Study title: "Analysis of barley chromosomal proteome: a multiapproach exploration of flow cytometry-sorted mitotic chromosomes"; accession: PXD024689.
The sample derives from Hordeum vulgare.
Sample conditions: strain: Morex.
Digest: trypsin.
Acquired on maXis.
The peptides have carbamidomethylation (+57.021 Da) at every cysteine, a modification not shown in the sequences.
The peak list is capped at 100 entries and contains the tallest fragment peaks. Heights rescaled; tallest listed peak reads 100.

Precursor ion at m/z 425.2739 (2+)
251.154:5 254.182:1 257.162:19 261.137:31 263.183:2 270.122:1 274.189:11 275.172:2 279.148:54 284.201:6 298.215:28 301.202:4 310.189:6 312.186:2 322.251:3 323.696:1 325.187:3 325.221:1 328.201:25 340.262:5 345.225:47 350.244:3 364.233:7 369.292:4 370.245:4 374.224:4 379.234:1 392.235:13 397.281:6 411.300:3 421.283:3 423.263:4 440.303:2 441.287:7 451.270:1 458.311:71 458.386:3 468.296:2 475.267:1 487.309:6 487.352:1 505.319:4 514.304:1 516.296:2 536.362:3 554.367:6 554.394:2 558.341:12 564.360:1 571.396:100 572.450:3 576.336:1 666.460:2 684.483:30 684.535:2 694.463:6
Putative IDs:
  (fo)-HLLLAVR (prob. 90%)
Elemental formula: C39H68N12O9
Neutral mass: 848.533 Da
Residues whose order the peaks leave open: V6-R7
Fragment ions: 251.154 is a_2 | 257.162 is y_2-NH3 | 261.137 is b_2-H2O | 274.189 is y_2 | 279.148 is b_2 | 284.201 is LAV internal | 298.215 is LLA internal | 328.201 is y_3-NH3 | 340.262 is LLL internal | 345.225 is y_3 | 364.233 is a_3 | 374.224 is b_3-H2O | 392.235 is b_3 | 397.281 is LLAV internal | 411.300 is LLLA internal | 440.303 is y_4-H2O | 441.287 is y_4-NH3 | 458.311 is y_4 | 487.309 is b_4-H2O | 505.319 is b_4 | 554.367 is y_5-NH3 | 558.341 is b_5-H2O | 571.396 is y_5 | 684.483 is y_6